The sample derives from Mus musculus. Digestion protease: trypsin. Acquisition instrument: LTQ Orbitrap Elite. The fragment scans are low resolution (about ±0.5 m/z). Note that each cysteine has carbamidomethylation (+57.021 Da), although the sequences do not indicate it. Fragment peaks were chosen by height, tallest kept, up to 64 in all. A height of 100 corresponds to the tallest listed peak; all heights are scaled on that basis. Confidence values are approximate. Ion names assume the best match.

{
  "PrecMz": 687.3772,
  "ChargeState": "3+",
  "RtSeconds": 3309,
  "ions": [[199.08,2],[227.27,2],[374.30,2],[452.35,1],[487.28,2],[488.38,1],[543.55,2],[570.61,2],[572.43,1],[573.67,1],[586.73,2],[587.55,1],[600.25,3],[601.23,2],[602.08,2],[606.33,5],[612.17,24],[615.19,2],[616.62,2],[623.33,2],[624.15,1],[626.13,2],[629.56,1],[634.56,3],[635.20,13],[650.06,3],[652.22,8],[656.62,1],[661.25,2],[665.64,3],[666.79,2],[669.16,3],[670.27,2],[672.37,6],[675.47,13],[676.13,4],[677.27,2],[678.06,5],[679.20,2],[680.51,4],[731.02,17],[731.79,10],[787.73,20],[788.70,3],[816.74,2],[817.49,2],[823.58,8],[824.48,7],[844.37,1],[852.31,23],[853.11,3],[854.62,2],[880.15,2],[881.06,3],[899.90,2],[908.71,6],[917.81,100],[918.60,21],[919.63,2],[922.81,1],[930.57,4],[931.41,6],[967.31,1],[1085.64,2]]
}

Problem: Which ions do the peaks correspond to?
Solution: [(672.37, "y6"), (652.22, "y13^2"), (680.51, "y14^2"), (731.02, "y15^2"), (787.73, "y16^2"), (852.31, "y17^2"), (917.81, "y18^2"), (612.17, "y18^3"), (227.27, "b2"), (600.25, "b5"), (199.08, "a2")]

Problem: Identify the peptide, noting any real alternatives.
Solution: LIMELTGGGRESSGLNLGKK (firm, 99%)

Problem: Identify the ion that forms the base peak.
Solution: The ion at m/z 917.81 is y18^2, corresponding to the last 18 residues (MELTGGGRESSGLNLGKK), charge 2+.